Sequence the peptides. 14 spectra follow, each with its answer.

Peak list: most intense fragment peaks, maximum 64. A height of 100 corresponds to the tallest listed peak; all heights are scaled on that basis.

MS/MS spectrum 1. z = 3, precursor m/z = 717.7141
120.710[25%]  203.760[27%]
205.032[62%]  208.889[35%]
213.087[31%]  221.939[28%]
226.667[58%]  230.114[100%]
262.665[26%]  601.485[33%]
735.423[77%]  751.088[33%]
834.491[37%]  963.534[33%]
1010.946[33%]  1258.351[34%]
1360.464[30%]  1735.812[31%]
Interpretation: [TMTpro]-TLSEVEESISTLISQPN
Assignment confidence: 90%
Modifications: a TMTpro tag on the N-terminus | Elemental formula: C86[13C]7H156N20[15N]2O35 | Precursor mass error: -3.5 ppm | Protein: COMM domain-containing protein 1 (COMMD1, Q8N668) | Stretches of unproven order: T1-E4, E7-Q15, P16-N17
Assignments:
213.09 y2-NH3+
230.11 y2+
735.42 b4+
834.49 b5+
963.53 b6+

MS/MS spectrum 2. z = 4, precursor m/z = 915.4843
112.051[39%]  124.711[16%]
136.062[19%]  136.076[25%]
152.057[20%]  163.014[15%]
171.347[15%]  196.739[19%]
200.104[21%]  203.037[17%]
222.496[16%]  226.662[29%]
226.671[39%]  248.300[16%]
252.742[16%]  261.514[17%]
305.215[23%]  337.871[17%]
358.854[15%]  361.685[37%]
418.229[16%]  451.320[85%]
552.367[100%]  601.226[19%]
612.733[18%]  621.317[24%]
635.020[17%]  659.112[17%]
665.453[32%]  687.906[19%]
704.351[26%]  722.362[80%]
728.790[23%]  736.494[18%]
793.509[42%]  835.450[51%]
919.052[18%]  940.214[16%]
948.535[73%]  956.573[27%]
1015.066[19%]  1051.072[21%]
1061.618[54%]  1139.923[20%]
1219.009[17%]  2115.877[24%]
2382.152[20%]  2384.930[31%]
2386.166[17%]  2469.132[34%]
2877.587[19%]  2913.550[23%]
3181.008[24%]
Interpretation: [TMTpro]-DSNTILLPSNPGDVTSMVAQAMGVYGALTK[TMTpro]
Assignment confidence: 90%
Modifications: a TMTpro tag on the N-terminus and a TMTpro tag on K30 | Elemental formula: C147[13C]14H266N36[15N]4O51S2 | Precursor mass error: -4.4 ppm | Protein: Stomatin-like protein 2, mitochondrial (STOML2, Q9UJZ1) | Stretches of unproven order: D1-N3, P8-V24
Assignments:
136.08 immonium Y
200.10 internal-AQ
305.22 whole tag
451.32 y1+
552.37 y2+
621.32 b3+
665.45 y3+
704.35 b4-H2O+
722.36 b4+
736.49 y4+
793.51 y5+
835.45 b5+
948.54 b6+
956.57 y6+
1061.62 b7+

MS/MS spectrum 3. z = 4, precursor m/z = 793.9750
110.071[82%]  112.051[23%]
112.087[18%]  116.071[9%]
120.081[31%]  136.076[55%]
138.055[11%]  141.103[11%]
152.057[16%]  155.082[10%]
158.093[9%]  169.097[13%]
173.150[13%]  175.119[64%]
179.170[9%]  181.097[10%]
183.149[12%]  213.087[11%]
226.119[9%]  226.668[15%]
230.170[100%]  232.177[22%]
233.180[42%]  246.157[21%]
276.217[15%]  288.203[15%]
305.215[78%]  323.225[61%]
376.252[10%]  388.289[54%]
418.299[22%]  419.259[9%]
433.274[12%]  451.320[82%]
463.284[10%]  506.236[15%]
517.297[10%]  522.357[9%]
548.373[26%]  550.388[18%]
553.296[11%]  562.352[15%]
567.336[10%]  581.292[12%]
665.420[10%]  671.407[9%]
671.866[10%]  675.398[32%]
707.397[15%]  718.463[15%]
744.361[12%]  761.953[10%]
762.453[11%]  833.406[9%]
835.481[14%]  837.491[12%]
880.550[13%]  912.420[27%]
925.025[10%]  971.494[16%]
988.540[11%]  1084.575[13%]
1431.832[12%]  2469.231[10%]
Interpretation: [TMTpro]-M[Oxidation]EIATK[TMTpro]DPLNPIK[TMTpro]QDVK[TMTpro]
Assignment confidence: 90%
Modifications: a TMTpro tag on the N-terminus, oxidation on M1, a TMTpro tag on K6, a TMTpro tag on K13 and a TMTpro tag on K17 | Elemental formula: C117[13C]28H246N26[15N]8O40S | Precursor mass error: +0.8 ppm | Protein: Inorganic pyrophosphatase (PPA1, Q15181) | Stretches of unproven order: M1-E2, I3-D7, P8-N10, P11-Q14
Assignments:
305.22 whole tag
451.32 y1+
517.30 b2-CH4SO+
550.39 y2+
553.30 a2+
581.29 b2+
665.42 y3+
707.40 b7++
718.46 y7++
880.55 y10++

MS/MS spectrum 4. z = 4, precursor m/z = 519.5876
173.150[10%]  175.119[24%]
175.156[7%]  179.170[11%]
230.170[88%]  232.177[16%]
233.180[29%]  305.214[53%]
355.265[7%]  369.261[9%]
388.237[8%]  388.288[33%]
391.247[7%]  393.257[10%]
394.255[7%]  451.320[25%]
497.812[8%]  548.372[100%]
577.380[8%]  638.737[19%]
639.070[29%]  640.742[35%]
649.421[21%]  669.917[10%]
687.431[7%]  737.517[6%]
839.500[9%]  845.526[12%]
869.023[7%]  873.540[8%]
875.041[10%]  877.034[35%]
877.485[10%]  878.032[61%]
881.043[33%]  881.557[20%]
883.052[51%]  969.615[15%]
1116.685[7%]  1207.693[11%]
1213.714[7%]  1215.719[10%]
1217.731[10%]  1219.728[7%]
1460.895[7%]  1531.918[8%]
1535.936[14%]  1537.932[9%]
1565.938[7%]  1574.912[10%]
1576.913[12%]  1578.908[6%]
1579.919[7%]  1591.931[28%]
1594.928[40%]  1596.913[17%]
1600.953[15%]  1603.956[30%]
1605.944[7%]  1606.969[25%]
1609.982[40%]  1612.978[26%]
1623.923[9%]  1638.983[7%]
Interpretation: [TMTpro]-K[TMTpro]QEK[TMTpro]TPK[TMTpro]
Assignment confidence: 90%
Modifications: a TMTpro tag on the N-terminus, a TMTpro tag on K1, a TMTpro tag on K4 and a TMTpro tag on K7 | Elemental formula: C69[13C]28H167N15[15N]8O24 | Precursor mass error: -2.1 ppm | Stretches of unproven order: Q2-E3
Assignments:
305.21 whole tag
369.26 b1++
451.32 y1+
497.81 b3++
548.37 y2+
649.42 y3+
669.92 y6++
737.52 b1+

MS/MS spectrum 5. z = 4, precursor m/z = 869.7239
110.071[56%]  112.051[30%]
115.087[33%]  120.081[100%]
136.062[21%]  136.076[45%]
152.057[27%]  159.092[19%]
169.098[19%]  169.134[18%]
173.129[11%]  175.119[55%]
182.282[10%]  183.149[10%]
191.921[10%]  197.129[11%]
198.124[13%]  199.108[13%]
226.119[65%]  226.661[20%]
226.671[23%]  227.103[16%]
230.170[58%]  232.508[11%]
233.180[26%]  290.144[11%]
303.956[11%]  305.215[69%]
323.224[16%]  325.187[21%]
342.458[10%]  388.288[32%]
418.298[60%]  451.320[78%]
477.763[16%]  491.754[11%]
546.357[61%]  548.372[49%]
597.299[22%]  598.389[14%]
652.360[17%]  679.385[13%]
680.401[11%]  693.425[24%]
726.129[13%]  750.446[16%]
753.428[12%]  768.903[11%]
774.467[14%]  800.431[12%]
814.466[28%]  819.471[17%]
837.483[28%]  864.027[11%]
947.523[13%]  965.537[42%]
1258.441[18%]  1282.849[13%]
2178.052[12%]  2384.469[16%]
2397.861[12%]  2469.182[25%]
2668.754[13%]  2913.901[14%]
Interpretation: [TMTpro]-LQFGSQPQVYNDFLDIM[Oxidation]K[TMTpro]EFK[TMTpro]
Assignment confidence: 90%
Modifications: a TMTpro tag on the N-terminus, oxidation on M17, a TMTpro tag on K18 and a TMTpro tag on K21 | Elemental formula: C142[13C]21H250N30[15N]6O44S | Precursor mass error: -0.4 ppm | Protein: Paired amphipathic helix protein Sin3a (SIN3A, Q96ST3) | Stretches of unproven order: P7-E19
Assignments:
120.08 immonium F
136.08 immonium Y
305.22 whole tag
325.19 internal-PQV
418.30 b1+
451.32 y1+
546.36 b2+
598.39 y2+
693.43 b3+
750.45 b4+
819.47 b5-H2O+
837.48 b5+
947.52 b6-H2O+
965.54 b6+

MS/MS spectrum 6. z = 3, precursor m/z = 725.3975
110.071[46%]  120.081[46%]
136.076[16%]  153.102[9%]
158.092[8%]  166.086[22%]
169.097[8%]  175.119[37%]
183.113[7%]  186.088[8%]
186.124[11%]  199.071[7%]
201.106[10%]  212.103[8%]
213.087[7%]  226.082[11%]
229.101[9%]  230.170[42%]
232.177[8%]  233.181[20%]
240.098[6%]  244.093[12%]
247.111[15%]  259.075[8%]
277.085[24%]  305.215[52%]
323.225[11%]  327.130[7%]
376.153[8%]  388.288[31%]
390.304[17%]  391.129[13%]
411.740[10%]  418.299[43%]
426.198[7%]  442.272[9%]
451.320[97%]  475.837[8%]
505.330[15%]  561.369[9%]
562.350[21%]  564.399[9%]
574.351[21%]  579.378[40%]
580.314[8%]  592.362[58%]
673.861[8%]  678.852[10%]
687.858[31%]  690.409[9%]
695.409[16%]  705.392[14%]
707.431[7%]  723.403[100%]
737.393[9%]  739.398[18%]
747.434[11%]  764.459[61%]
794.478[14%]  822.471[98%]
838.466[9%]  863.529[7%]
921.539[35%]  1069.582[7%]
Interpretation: [TMTpro]-ISSMVVM[Oxidation]ENVGQQK[TMTpro]
Assignment confidence: 99%
Modifications: a TMTpro tag on the N-terminus, oxidation on M7 and a TMTpro tag on K14 | Elemental formula: C80[13C]14H162N20[15N]4O29S2 | Precursor mass error: -1.2 ppm | Protein: ATP-dependent DNA helicase Q1 (RECQL, P46063) | Stretches of unproven order: M7-N9
Assignments:
158.09 internal-GQ-CO
186.09 internal-GQ
226.08 internal-EN-H2O
244.09 internal-EN
247.11 internal-VM[Oxidation]
259.08 internal-M[Oxidation]E-H2O
277.09 internal-M[Oxidation]E
305.22 whole tag
376.15 internal-VM[Oxidation]E
390.30 a1+
391.13 internal-M[Oxidation]EN
418.30 b1+
451.32 y1+
505.33 b2+
561.37 y2-H2O+
562.35 y2-NH3+
574.35 b3-H2O+
579.38 y2+
592.36 b3+
690.41 y3-NH3+
695.41 a4+
705.39 b4-H2O+
707.43 y3+
723.40 b4+
747.43 y4-NH3+
764.46 y4+
794.48 a5+
822.47 b5+
863.53 y5+
921.54 b6+

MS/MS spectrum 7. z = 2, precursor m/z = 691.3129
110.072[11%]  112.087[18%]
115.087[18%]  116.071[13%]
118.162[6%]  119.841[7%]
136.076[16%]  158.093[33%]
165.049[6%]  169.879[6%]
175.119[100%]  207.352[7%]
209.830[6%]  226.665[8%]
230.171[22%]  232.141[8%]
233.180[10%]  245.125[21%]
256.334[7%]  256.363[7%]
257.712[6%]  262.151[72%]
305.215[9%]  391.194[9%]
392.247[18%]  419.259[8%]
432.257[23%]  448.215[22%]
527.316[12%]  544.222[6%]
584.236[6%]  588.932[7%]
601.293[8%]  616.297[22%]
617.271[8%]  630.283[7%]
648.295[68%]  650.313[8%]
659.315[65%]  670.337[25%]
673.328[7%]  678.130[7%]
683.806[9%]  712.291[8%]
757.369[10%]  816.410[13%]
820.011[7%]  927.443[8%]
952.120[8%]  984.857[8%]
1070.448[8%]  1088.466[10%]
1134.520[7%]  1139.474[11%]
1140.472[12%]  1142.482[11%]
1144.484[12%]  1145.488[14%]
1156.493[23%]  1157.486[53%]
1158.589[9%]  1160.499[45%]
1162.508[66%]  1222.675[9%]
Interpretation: [TMTpro]-SYDSSM[Oxidation]ESR
Assignment confidence: 99%
Modifications: a TMTpro tag on the N-terminus and oxidation on M6 | Elemental formula: C49[13C]7H89N13[15N]2O23S | Precursor mass error: -2.9 ppm | Protein: Pre-mRNA-splicing factor CWC22 homolog (CWC22, Q9HCG8) | Stretches of unproven order: Y2-D3, S5-M6
Assignments:
112.09 immonium R-NH3
136.08 immonium Y
158.09 y1-NH3+
175.12 y1+
245.13 y2-NH3+
262.15 y2+
305.22 whole tag
391.19 y3+
392.25 b1+
527.32 a2+
648.30 y6-CH4SO+
659.32 precursor-CH4SO++
670.34 b3+
712.29 y6+
757.37 b4+
927.44 b6-CH4SO+

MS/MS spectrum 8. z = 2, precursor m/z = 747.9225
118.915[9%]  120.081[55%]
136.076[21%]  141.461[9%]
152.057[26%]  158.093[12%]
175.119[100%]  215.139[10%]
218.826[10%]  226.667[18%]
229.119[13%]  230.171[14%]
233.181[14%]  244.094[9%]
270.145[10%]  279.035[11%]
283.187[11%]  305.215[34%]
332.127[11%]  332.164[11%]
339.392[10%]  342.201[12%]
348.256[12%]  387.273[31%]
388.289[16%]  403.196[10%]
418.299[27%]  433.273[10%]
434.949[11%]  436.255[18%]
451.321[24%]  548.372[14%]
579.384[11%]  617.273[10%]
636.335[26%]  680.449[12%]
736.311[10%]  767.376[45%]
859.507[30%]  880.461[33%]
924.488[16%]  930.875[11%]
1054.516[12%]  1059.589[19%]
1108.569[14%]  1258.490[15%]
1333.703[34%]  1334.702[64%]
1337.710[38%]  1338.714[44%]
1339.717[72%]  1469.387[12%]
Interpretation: [TMTpro]-MAEMLVELVR
Assignment confidence: 99%
Modifications: a TMTpro tag on the N-terminus | Elemental formula: C59[13C]7H116N14[15N]2O18S2 | Precursor mass error: +2.3 ppm | Protein: MORF4 family-associated protein 1 (MRFAP1, Q9Y605) | Stretches of unproven order: A2-E3, V6-E7, L8-V9
Assignments:
158.09 y1-NH3+
175.12 y1+
305.22 whole tag
332.13 internal-AEM
342.20 internal-LVE
387.27 y3+
436.26 b1+
636.34 b3+
767.38 b4+
859.51 y7+
880.46 b5+
1059.59 y9+
1108.57 b7+

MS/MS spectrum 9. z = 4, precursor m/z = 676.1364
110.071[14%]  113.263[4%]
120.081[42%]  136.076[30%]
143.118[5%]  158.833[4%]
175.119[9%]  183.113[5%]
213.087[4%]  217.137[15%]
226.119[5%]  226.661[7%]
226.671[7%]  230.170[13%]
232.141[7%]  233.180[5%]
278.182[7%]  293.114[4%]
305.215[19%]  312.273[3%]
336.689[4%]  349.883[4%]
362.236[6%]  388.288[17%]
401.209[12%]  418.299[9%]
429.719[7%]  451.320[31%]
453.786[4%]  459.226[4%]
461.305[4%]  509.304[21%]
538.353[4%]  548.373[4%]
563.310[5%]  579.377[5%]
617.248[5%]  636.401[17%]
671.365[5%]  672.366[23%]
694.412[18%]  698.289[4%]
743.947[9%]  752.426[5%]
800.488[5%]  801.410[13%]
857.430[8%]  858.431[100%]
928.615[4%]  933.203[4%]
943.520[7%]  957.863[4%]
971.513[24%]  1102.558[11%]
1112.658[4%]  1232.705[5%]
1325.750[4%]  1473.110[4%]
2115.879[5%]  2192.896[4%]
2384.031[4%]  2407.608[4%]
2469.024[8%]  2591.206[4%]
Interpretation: [TMTpro]-GFYEGIMLVDGFK[TMTpro]GQK[TMTpro]
Assignment confidence: 99%
Modifications: a TMTpro tag on the N-terminus, a TMTpro tag on K13 and a TMTpro tag on K16 | Elemental formula: C107[13C]21H200N22[15N]6O32S | Precursor mass error: +1.3 ppm | Protein: Leucine--tRNA ligase, cytoplasmic (LARS1, Q9P2J5) | Stretches of unproven order: D10-K13
Assignments:
120.08 immonium F
136.08 immonium Y
293.11 internal-YE
305.22 whole tag
362.24 b1+
451.32 y1+
459.23 internal-MLVD
509.30 b2+
579.38 y2+
636.40 y3+
672.37 b3+
694.41 y7++
743.95 y8++
752.43 internal-DGFK[TMTpro]
800.49 y9++
801.41 b4+
858.43 b5+
943.52 a6+
971.51 b6+
1102.56 b7+

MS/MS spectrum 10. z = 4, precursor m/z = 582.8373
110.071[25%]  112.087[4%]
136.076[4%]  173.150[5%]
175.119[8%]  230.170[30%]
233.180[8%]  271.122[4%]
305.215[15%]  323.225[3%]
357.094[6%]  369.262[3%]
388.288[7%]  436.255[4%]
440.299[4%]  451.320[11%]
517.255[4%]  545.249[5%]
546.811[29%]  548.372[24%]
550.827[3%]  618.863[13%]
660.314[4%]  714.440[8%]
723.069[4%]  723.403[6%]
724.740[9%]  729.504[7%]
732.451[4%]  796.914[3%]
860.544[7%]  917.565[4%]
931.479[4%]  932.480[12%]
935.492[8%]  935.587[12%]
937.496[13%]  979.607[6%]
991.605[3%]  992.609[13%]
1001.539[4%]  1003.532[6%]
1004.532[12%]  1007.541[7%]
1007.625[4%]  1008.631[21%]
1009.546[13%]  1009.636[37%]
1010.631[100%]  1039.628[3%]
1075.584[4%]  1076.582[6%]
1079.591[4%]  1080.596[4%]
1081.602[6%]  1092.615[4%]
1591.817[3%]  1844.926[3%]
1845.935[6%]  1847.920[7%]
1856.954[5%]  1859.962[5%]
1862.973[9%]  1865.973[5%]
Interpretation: [TMTpro]-K[TMTpro]AAGQGDMRQEPK[TMTpro]
Assignment confidence: 90%
Modifications: a TMTpro tag on the N-terminus, a TMTpro tag on K1 and a TMTpro tag on K13 | Elemental formula: C81[13C]21H173N23[15N]6O29S | Precursor mass error: -0.0 ppm | Protein: High mobility group nucleosome-binding domain-containing protein 5 (HMGN5, P82970) | Stretches of unproven order: G4-D7, M8-E11
Assignments:
112.09 immonium R-NH3
305.22 whole tag
369.26 b1++
440.30 b3++
451.32 y1+
546.81 y6++
548.37 y2+
618.86 b7++
1075.58 y6-NH3+
1092.62 y6+
1591.82 y12+

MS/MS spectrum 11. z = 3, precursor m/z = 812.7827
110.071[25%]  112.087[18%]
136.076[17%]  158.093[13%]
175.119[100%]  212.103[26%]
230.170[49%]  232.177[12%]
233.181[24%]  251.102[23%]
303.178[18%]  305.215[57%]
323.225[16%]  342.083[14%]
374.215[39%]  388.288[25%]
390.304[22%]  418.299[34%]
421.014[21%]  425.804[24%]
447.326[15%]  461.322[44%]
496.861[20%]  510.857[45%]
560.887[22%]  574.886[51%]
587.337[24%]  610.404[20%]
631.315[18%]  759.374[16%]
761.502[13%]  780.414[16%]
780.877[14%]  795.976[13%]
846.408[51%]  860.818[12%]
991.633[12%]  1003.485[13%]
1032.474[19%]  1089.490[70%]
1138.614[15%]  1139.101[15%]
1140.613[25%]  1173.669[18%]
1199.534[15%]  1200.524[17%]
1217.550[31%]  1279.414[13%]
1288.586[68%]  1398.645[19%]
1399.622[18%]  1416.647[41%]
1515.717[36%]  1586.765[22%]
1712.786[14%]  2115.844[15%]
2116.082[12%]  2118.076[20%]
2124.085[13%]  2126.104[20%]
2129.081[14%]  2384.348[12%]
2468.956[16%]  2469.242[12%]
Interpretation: [TMTpro]-LK[TMTpro]AVQAQGGESQQEAQR
Assignment confidence: 99%
Modifications: a TMTpro tag on the N-terminus and a TMTpro tag on K2 | Elemental formula: C90[13C]14H176N28[15N]4O34 | Precursor mass error: -4.7 ppm | Protein: Nuclear mitotic apparatus protein 1 (NUMA1, Q14980) | Stretches of unproven order: G9-E10, Q13-E14
Assignments:
112.09 immonium R-NH3
158.09 y1-NH3+
175.12 y1+
303.18 y2+
305.22 whole tag
374.22 y3+
390.30 a1+
418.30 b1+
425.80 b2++
461.32 b3++
510.86 b4++
574.89 b5++
610.40 b6++
631.32 y5+
759.37 y6+
795.98 b10++
846.41 y7+
1032.47 y9+
1089.49 y10+
1199.53 y11-H2O+
1200.52 y11-NH3+
1217.55 y11+
1288.59 y12+
1398.65 y13-H2O+
1399.62 y13-NH3+
1416.65 y13+
1515.72 y14+
1586.77 y15+

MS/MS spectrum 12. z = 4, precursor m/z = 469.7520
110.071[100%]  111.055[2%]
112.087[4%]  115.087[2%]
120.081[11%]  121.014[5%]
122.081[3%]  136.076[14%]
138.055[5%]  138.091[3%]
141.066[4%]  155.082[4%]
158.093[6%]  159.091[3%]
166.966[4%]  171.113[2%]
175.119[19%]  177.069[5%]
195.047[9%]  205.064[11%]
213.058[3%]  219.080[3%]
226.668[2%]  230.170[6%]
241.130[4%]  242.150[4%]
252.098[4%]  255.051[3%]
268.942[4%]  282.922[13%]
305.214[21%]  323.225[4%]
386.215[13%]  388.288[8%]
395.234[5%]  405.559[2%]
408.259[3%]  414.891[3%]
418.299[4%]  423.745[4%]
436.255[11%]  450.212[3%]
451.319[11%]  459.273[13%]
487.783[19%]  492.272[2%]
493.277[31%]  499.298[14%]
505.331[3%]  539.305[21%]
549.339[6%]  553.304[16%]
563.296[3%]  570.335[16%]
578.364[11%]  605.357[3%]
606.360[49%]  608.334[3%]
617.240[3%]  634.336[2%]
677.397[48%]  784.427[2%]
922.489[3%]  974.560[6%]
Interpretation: [TMTpro]-RLVEDGMHALGAM[Oxidation]R
Assignment confidence: 98%
Modifications: a TMTpro tag on the N-terminus and oxidation on M13 | Elemental formula: C72[13C]7H135N23[15N]2O23S2 | Precursor mass error: +0.5 ppm | Protein: Vacuolar fusion protein MON1 homolog B (MON1B, Q7L1V2) | Stretches of unproven order: R1-D5, G11-M13
Assignments:
110.07 immonium H
112.09 immonium R-NH3
158.09 y1-NH3+
175.12 y1+
242.15 internal-ALG
305.21 whole tag
386.22 y4-CH4SO+
414.89 b8+++
450.21 y4+
459.27 b5++
487.78 b6++
499.30 y5-CH4SO+
553.30 b7++
563.30 y5+
570.34 y6-CH4SO+
634.34 y6+
974.56 b6+

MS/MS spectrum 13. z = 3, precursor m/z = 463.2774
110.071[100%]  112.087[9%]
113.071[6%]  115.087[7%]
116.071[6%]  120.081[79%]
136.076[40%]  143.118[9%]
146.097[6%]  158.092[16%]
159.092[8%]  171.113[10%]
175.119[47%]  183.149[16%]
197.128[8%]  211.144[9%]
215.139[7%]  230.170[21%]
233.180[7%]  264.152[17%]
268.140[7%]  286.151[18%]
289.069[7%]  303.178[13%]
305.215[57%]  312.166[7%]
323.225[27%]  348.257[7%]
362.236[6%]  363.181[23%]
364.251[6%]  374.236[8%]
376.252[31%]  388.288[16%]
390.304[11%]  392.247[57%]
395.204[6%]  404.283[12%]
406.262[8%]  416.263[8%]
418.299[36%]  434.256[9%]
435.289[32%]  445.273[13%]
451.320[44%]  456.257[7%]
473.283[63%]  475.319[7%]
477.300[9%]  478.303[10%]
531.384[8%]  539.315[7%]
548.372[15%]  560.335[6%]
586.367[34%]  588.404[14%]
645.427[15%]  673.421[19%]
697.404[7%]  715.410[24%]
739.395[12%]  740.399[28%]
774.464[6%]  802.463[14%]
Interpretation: [TMTpro]-SAPLEIGLQR
Assignment confidence: 99%
Modifications: a TMTpro tag on the N-terminus | Elemental formula: C55[13C]7H107N15[15N]2O18 | Precursor mass error: -3.7 ppm | Protein: Parafibromin (CDC73, Q6P1J9) | Stretches of unproven order: A2-P3
Assignments:
112.09 immonium R-NH3
158.09 y1-NH3+
175.12 y1+
286.15 y2-NH3+
303.18 y2+
305.22 whole tag
364.25 a1+
392.25 b1+
416.26 y3+
435.29 a2+
445.27 b2-H2O+
456.26 y4-NH3+
473.28 y4+
560.34 b3+
586.37 y5+
645.43 a4+
673.42 b4+
697.40 y6-H2O+
715.41 y6+
774.46 a5+
802.46 b5+

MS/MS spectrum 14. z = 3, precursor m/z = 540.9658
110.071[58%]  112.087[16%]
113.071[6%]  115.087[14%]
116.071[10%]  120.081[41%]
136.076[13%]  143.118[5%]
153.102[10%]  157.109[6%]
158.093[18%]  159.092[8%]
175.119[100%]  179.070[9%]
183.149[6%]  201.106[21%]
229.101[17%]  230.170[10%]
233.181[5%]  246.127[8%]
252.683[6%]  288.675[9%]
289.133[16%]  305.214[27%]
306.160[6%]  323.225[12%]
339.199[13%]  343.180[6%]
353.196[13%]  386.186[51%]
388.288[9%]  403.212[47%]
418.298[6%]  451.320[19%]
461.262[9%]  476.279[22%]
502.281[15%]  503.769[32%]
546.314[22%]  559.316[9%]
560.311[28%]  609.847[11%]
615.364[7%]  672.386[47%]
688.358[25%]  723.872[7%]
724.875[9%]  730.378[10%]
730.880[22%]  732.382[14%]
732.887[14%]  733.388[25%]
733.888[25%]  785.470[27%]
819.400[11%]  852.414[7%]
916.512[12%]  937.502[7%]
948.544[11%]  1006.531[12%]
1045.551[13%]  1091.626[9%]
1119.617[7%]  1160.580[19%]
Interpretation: [TMTpro]-RDEMLGLVPMR
Assignment confidence: 99%
Modifications: a TMTpro tag on the N-terminus | Elemental formula: C63[13C]7H122N18[15N]2O19S2 | Precursor mass error: -3.5 ppm | Protein: DNA repair protein RAD50 (RAD50, Q92878) | Stretches of unproven order: none
Assignments:
112.09 immonium R-NH3
157.11 y1-H2O+
158.09 y1-NH3+
175.12 y1+
201.11 internal-PM-CO
229.10 internal-PM
288.68 b2++
289.13 y2-NH3+
305.21 whole tag
306.16 y2+
353.20 b3++
386.19 y3-NH3+
403.21 y3+
502.28 y4+
503.77 b6++
559.32 b2-NH3+
560.31 b7++
609.85 b8++
615.36 y5+
672.39 y6+
688.36 b3-NH3+
785.47 y7+
819.40 b4-NH3+
916.51 y8+
1006.53 b6+
1045.55 y9+
1091.63 a7+
1119.62 b7+
1160.58 y10+

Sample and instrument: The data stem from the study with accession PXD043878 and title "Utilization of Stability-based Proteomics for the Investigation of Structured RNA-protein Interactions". The sample originates from Homo sapiens. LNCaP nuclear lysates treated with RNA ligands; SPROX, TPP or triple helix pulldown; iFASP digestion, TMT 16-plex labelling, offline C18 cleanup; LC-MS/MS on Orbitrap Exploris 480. The sample: strain: LNCaP; material: nuclear lysate. Digestion enzyme: trypsin. Mass spectrometer: Orbitrap Exploris 480. Fragmentation method: HCD.